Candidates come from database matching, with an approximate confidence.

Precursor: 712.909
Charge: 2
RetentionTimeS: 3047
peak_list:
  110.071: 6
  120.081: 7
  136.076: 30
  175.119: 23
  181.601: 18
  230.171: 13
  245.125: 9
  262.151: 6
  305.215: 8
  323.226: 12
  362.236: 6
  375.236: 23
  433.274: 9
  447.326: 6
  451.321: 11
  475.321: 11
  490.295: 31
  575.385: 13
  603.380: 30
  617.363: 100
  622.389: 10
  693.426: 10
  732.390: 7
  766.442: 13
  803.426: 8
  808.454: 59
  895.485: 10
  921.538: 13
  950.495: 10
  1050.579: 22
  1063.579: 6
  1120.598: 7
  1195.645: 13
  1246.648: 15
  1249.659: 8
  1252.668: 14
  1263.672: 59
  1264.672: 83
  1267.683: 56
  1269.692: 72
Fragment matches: 617.36 [y5], 808.45 [b5], 175.12 [y1], 375.24 [y3], 1050.58 [b7], 921.54 [b6], 475.32 [b2], 693.43 [b4], 950.50 [y8], 622.39 [b3], 245.13 [y2-NH3], 803.43 [y7], 305.22 [cleaved tag], 120.08 [Imm-F], 732.39 [y6], 1063.58 [y9], 447.33 [a2], 362.24 [b1], 262.15 [y2]
Best candidate: [TMTpro]-GLFADIELSR
Assignment confidence: medium
Next best: [TMTpro]-GLFADIEISR (very low)
Measured neutral mass: 1423.803 Da

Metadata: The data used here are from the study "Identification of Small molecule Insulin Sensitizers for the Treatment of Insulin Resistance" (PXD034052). The sample derives from Mus musculus. Protease used: trypsin. Tandem mass spectra were obtained on Orbitrap Eclipse by means of HCD fragmentation.